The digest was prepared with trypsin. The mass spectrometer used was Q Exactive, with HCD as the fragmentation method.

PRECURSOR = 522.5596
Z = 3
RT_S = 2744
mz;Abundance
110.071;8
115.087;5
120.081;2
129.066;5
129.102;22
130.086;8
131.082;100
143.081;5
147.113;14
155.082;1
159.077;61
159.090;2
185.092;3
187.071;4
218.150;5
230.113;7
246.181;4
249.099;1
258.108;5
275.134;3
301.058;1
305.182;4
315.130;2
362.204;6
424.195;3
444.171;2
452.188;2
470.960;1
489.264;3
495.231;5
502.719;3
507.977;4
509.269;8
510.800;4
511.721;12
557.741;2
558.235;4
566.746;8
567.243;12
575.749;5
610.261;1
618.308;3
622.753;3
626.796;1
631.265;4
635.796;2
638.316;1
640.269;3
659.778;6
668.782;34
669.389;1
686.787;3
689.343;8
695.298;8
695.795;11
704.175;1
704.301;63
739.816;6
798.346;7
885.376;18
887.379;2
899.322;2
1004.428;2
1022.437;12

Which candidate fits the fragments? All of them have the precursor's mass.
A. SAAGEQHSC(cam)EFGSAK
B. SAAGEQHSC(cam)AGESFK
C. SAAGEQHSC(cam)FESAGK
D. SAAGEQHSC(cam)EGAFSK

It is A, SAAGEQHSC(cam)EFGSAK. Matched fragment ions of the b and y series: 17 for A, 13 for B, 14 for C and 14 for D.

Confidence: firm
Assigned peaks: Imm-H at 110.07 | internal AA-CO at 115.09 | Imm-F at 120.08 | internal AG at 129.07 | y1-H2O at 129.10 | y1-NH3 at 130.09 | a2 at 131.08 | internal AA at 143.08 | y1 at 147.11 | b2 at 159.08 | internal GE at 187.07 | y2 at 218.15 | b3 at 230.11 | internal EQ at 258.11 | y3 at 305.18 | internal GEQ at 315.13 | y4 at 362.20 | internal GEQH at 452.19 | y9-H2O(2+) at 502.72 | y5 at 509.27 | y9(2+) at 511.72 | y10-H2O(2+) at 566.75 | y10-NH3(2+) at 567.24 | y10(2+) at 575.75 | y11-H2O(2+) at 631.27 | y6 at 638.32 | y11(2+) at 640.27 | y12-H2O(2+) at 659.78 | y12(2+) at 668.78 | y13-H2O(2+) at 695.30 | y13-NH3(2+) at 695.80 | y13(2+) at 704.30 | y14(2+) at 739.82 | y7 at 798.35 | y8 at 885.38 | y9-H2O at 1004.43 | y9 at 1022.44